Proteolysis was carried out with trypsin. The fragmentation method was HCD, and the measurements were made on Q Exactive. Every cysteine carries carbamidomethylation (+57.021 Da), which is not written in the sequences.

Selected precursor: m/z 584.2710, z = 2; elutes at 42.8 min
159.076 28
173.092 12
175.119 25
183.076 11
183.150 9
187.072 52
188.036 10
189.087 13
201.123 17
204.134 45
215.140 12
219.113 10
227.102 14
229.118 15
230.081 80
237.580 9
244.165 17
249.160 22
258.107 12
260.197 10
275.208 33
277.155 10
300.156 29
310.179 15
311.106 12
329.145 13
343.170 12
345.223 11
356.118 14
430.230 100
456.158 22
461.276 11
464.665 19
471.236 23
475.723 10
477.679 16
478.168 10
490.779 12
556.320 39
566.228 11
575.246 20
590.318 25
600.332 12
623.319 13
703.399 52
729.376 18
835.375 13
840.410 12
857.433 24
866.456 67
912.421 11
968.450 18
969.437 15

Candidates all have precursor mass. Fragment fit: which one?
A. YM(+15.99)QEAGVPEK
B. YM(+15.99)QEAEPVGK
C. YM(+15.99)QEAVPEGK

Answer C: YM(+15.99)QEAVPEGK.

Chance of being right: 0.99
Matched peaks: 204.134 is y2, 311.106 is b2, 329.145 is internal QEA, 430.230 is y4, 575.246 is b5-64, 600.332 is y6, 729.376 is y7, 835.375 is b7, 840.410 is y8-17, 857.433 is y8
Apparently also in the isolation window: GELYLEGEKK/2 at m/z 583.31, with 187.072 is b2, 275.208 is y2, 300.156 is b3, 590.318 is y5, 703.399 is y6, 866.456 is y7